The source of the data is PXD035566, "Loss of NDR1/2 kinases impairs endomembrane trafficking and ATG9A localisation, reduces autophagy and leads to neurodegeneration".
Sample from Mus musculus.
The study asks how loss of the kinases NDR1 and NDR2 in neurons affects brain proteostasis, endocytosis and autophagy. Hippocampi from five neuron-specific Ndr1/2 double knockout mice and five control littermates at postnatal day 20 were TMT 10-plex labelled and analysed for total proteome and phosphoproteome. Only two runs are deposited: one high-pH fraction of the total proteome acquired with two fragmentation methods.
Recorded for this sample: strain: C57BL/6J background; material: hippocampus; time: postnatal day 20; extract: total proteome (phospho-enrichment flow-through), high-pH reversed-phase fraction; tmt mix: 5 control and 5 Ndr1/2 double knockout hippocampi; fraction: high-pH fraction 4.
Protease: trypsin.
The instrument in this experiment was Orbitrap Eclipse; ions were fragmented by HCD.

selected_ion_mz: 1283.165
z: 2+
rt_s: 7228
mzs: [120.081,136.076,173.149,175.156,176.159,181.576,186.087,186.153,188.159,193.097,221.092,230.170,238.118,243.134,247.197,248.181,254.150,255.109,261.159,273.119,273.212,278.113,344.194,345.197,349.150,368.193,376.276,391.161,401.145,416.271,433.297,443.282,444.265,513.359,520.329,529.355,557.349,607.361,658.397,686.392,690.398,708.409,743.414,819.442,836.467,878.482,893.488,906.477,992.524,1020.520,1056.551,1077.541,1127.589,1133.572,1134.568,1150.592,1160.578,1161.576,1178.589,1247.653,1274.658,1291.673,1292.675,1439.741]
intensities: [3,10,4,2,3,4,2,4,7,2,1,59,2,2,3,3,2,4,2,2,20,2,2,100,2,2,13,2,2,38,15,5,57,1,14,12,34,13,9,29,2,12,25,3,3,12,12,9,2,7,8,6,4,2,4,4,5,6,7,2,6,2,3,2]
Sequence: [TMT6plex]-DVLEGYNGTIFAYGQTSSGK[TMT6plex], firm
Chemical formula: C109[13C]8H179N25[15N]2O37 | Theoretical neutral mass: 2564.3164 Da | Share of listed intensity explained: 88% | Backbone bonds with an ion: 19 of 19
Interpreted peaks: [(120.081, "imm. F"), (136.076, "imm. Y"), (186.087, "GQ internal"), (193.097, "GY-28 internal"), (221.092, "GY internal"), (230.170, "cleaved tag"), (243.134, "LE internal"), (255.109, "NGT-18 internal"), (261.159, "IF internal"), (273.119, "NGT internal"), (278.113, "YN internal"), (345.197, "b1"), (349.150, "YGQ internal"), (376.276, "y1"), (416.271, "a2"), (433.297, "y2"), (444.265, "b2"), (520.329, "y3"), (529.355, "a3"), (557.349, "b3"), (607.361, "y4"), (658.397, "a4"), (686.392, "b4"), (690.398, "y5-18"), (708.409, "y5"), (743.414, "b5"), (819.442, "y6-17"), (836.467, "y6"), (878.482, "a6"), (893.488, "y7"), (906.477, "b6"), (992.524, "a7"), (1020.520, "b7"), (1056.551, "y8"), (1077.541, "b8"), (1127.589, "y9"), (1150.592, "a9"), (1160.578, "b9-18"), (1161.576, "b9-18 iso1"), (1178.589, "b9"), (1274.658, "y10"), (1291.673, "b10"), (1292.675, "b10 iso1")]